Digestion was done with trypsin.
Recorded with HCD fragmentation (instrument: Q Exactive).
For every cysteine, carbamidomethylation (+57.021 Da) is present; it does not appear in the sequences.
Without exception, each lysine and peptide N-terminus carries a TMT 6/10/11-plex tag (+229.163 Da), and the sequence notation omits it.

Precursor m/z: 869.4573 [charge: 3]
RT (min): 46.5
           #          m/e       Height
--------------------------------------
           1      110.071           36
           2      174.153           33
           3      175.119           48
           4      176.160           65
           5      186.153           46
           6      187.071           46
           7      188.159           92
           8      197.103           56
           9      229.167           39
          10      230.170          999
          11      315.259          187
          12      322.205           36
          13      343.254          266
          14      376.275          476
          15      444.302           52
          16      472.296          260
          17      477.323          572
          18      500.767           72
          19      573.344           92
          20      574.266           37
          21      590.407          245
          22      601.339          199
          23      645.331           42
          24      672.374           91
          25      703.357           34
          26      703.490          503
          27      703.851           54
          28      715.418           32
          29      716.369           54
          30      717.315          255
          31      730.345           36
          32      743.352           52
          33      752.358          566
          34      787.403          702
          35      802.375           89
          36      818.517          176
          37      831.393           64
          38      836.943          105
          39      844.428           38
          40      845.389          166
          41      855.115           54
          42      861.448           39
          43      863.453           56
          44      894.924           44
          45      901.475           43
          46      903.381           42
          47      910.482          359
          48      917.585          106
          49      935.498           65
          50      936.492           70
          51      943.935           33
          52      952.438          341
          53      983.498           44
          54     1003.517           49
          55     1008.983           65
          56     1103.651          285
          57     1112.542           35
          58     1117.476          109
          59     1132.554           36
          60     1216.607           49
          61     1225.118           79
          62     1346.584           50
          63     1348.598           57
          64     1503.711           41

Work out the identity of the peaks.
376.275 → y1+
477.323 → y2+
590.407 → y3+
703.490 → y4+
818.517 → y5+
917.585 → y6+
1103.651 → y8+
910.482 → y15++
1003.517 → y17++
1132.554 → y19++
343.254 → b1+
472.296 → b2+
601.339 → b3+
672.374 → b4+
787.403 → b5+
844.428 → b6+
500.767 → b7++
1503.711 → b12+
752.358 → b12++
845.389 → b14++
894.924 → b15++
952.438 → b16++
1008.983 → b17++
901.475 → y15-H2O++
983.498 → b7-NH3+
1112.542 → b8-NH3+
743.352 → b12-H2O++
315.259 → a1+
444.302 → a2+
573.344 → a3+
863.453 → p-H2O+++
187.071 → int(AN[+0.9840])
230.170 → intact tag

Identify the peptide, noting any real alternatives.
IEEAN[+0.9840]GRETTGDGEVDLLTK - high

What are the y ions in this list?
y1, y2, y3, y4, y5, y6, y8, y15, y17 and y19.

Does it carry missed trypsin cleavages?
The missed-cleavage count is 1, with no cut after R7.